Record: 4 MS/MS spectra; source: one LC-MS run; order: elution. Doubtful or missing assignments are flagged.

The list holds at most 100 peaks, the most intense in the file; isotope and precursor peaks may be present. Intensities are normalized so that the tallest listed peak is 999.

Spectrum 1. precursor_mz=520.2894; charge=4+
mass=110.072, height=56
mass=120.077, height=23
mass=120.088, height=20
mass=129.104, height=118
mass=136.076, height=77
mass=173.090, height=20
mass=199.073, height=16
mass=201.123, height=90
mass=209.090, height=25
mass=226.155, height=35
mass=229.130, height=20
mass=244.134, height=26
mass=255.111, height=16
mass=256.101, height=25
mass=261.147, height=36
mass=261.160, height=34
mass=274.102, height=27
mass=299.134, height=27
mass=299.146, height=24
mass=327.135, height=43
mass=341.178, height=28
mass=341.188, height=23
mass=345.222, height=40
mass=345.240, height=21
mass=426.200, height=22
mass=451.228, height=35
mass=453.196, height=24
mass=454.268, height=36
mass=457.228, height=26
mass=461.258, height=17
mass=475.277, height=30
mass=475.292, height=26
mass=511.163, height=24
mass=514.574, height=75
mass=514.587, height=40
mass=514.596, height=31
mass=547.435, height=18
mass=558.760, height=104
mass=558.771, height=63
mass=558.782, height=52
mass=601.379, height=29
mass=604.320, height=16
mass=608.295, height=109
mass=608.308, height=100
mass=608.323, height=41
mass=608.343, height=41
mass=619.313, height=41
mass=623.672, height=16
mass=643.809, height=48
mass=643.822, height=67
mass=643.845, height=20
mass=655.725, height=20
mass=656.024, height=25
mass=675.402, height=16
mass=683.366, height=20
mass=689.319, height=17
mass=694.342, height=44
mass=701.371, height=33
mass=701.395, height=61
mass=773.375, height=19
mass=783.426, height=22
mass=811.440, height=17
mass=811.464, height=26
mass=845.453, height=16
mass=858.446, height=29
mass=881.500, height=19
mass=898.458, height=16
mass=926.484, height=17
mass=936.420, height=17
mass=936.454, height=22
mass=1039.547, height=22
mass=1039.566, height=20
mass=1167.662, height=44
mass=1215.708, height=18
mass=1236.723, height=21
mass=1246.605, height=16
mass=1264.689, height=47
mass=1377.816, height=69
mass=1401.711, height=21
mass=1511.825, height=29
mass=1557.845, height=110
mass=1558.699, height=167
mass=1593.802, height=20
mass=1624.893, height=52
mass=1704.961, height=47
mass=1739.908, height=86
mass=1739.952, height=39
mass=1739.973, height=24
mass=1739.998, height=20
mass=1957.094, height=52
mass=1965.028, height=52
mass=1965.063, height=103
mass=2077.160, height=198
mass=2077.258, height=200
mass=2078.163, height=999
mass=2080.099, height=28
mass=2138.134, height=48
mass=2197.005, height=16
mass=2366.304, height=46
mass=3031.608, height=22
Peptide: LPKDISYKRYIPETLNK
Assignment confidence: 90%
Interpreted peaks: 129.104 -> y1-H2O | 136.076 -> imm(Y) | 244.134 -> y2-NH3 | 261.160 -> y2 | 454.268 -> b4 | 475.292 -> y4 | 604.320 -> y5 | 683.366 -> y6-H2O | 701.371 -> y6 | 1264.689 -> b10 | 1377.816 -> b11 | 1511.825 -> y12 | 1624.893 -> y13 | 1704.961 -> b14 | 1739.952 -> y14 | 1965.063 -> y16 | 2078.163 -> prec

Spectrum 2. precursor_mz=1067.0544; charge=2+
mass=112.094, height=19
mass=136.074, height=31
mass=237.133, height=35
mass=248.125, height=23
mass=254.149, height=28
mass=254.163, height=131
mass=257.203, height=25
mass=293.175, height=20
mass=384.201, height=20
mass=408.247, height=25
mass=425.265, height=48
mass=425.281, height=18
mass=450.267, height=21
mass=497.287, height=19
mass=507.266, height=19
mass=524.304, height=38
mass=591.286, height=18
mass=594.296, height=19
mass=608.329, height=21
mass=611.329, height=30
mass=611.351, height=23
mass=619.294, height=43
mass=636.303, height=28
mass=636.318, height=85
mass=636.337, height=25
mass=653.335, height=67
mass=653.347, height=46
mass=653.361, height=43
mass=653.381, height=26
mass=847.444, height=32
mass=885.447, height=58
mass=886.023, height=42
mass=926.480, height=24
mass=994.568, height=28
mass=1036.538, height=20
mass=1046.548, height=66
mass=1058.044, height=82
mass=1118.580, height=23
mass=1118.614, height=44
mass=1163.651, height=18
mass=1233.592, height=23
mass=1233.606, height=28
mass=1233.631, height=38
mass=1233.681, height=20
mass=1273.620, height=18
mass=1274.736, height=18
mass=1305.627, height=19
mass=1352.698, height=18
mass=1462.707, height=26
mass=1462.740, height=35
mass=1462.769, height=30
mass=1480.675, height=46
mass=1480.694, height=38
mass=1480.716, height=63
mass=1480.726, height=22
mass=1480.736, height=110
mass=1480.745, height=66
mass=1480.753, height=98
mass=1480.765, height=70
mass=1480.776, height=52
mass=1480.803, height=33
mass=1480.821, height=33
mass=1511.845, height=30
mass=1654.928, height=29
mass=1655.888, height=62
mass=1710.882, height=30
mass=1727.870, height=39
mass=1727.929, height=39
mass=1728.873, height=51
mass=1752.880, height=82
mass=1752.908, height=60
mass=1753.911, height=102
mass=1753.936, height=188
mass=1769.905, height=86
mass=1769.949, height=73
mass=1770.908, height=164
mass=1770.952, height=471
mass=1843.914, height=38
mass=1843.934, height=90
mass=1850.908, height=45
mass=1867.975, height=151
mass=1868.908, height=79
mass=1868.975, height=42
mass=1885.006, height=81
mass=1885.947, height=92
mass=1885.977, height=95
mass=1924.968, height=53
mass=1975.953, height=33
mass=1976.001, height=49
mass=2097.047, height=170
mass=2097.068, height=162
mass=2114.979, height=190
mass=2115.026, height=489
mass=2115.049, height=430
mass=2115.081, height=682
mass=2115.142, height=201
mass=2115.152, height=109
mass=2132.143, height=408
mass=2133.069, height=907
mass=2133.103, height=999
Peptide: RPGRGEPRFIAVGYVDDTQ
Assignment confidence: 75%
Interpreted peaks: 136.074 -> imm(Y) | 237.133 -> b2-NH3 | 248.125 -> y2 | 254.163 -> b2 | 293.175 -> b3-H2O | 450.267 -> b4-NH3 | 524.304 -> b5 | 636.318 -> b6-NH3 | 653.347 -> b6 | 1036.538 -> b9-NH3 | 1058.044 -> prec-H2O++ | 1462.740 -> y13-H2O | 1480.745 -> y13 | 1655.888 -> b15 | 1752.908 -> b16-H2O | 1753.911 -> b16-NH3 | 1770.952 -> b16 | 1867.975 -> b17-H2O | 1868.908 -> b17-NH3 | 1868.975 -> b17-H2O isotope | 1885.977 -> b17

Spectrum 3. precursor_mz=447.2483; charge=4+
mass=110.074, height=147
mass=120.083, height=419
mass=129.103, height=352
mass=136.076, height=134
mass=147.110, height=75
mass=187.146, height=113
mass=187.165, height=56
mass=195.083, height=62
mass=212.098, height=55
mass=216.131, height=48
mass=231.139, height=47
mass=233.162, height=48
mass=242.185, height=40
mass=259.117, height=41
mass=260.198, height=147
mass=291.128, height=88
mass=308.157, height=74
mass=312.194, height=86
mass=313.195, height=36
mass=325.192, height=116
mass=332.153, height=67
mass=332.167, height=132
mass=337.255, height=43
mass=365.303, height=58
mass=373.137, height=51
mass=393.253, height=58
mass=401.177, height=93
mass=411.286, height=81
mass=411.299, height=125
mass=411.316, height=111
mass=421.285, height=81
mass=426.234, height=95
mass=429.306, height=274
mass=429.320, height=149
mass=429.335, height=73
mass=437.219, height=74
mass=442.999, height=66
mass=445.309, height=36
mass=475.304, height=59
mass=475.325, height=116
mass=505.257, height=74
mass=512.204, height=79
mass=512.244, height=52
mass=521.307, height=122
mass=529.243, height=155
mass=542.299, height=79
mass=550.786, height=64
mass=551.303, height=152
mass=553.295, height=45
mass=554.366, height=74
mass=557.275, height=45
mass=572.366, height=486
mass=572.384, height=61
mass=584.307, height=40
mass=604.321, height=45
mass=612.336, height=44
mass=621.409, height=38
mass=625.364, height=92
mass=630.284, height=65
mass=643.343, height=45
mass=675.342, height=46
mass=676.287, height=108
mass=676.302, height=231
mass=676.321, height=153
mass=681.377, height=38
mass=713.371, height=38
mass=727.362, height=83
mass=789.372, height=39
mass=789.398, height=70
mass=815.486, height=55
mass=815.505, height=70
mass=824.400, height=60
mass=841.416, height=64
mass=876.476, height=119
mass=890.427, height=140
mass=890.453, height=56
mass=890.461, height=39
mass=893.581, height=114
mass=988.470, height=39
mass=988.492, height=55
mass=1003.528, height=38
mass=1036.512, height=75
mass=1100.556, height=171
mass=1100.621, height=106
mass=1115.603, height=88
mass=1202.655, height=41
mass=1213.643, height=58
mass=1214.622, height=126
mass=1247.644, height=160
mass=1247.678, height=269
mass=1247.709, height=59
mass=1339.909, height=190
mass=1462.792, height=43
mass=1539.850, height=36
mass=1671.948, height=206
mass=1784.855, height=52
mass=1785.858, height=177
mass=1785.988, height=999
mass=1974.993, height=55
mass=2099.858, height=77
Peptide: NPITIFQERDPSKIK
Assignment confidence: 99%
Interpreted peaks: 120.083 -> imm(F) | 129.103 -> y1-H2O | 147.110 -> y1 | 242.185 -> y2-H2O | 260.198 -> y2 | 308.157 -> b3-NH3 | 312.194 -> internal PIT | 313.195 -> internal PIT isotope | 325.192 -> b3 | 401.177 -> internal ERD | 426.234 -> b4 | 442.999 -> prec-NH3++++ | 475.325 -> y4 | 521.307 -> b5-H2O | 542.299 -> y9-NH3++ | 554.366 -> y5-H2O | 572.384 -> y5 | 1100.621 -> y9 | 1214.622 -> b10 | 1247.678 -> y10 | 1671.948 -> y14 | 1785.988 -> prec

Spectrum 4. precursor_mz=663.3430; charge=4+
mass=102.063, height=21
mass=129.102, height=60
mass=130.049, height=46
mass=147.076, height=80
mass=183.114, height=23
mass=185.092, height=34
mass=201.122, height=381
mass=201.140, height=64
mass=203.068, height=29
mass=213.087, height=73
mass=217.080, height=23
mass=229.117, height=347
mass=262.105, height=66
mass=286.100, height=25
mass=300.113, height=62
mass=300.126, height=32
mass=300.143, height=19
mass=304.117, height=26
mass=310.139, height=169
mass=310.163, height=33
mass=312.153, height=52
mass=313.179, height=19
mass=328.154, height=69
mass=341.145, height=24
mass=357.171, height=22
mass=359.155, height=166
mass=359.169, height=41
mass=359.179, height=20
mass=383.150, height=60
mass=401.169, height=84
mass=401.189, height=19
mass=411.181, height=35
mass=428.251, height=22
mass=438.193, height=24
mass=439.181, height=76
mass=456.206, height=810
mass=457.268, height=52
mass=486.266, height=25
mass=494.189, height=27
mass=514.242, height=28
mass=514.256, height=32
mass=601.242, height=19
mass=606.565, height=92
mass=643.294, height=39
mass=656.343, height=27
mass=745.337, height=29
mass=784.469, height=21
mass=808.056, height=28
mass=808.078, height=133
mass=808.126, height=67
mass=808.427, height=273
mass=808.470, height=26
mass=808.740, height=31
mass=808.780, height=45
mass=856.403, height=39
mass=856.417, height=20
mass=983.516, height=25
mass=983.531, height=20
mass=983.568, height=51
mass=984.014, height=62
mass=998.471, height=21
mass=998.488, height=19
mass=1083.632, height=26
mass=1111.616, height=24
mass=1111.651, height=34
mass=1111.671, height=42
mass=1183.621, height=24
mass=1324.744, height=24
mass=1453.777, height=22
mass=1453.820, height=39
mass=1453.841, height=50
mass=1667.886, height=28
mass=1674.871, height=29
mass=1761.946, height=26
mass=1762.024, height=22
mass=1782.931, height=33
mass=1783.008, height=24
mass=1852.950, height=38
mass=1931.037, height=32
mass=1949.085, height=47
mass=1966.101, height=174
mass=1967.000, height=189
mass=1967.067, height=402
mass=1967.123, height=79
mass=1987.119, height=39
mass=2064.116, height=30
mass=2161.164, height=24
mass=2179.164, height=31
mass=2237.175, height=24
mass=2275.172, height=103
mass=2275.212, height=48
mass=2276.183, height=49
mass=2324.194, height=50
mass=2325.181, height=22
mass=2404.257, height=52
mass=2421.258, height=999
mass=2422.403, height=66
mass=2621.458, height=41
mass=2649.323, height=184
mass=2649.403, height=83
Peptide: VEPSDTIENVKAKIQDKEGIPPDQ
Assignment confidence: 90%
Interpreted peaks: 130.049 -> y1-NH3 | 147.076 -> y1 | 201.122 -> a2 | 229.117 -> b2 | 262.105 -> y2 | 310.139 -> internal PPD | 341.145 -> y3-H2O | 359.155 -> y3 | 428.251 -> internal KEGI | 438.193 -> y4-H2O | 439.181 -> y4-NH3 | 456.206 -> y4 | 643.294 -> internal PSDTIE | 808.078 -> y22+++ | 998.471 -> y9 | 1761.946 -> y16-H2O | 2275.172 -> b21-NH3 | 2276.183 -> b21-NH3 isotope | 2404.257 -> y22-H2O

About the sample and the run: Organism(s): Homo sapiens. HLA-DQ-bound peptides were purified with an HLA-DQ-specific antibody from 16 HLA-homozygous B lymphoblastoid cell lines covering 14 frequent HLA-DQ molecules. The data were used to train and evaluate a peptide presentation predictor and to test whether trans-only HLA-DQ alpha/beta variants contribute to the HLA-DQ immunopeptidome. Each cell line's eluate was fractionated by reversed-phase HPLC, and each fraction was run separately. Protease digestion: not performed. Analysis was carried out on TripleTOF 5600.